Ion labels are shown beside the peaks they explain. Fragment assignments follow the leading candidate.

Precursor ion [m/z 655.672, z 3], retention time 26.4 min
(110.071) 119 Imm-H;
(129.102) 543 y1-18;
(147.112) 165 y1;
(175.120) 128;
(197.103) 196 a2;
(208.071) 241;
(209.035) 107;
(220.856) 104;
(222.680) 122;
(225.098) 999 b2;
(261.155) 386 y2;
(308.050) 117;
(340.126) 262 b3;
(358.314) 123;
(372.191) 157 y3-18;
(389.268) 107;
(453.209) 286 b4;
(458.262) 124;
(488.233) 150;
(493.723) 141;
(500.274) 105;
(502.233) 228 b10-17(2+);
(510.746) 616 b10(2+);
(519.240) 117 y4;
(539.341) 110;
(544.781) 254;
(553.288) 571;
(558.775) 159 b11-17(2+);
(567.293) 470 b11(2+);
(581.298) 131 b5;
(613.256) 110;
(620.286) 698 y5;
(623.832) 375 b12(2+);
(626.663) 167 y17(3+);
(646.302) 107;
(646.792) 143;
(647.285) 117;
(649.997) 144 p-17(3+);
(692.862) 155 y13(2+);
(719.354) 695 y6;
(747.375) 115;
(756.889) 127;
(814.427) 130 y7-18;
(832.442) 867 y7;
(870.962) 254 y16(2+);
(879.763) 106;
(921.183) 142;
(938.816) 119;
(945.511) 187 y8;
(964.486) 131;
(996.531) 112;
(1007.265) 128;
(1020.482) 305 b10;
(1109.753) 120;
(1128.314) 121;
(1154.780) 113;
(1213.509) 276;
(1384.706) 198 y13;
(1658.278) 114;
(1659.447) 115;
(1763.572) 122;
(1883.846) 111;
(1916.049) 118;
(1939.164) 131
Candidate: SHDLKPNGGNILVTEENK
Match probability: 99%
Formula: C83H137N25O30
Calculated mass: 1963.9963 Da
Cleavages seen: 12 of 17
Stretches of unproven order: P6-N10

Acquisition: Sample details: run type: standard. Fragmented using HCD. No biological sample was used; the peptides were synthesised.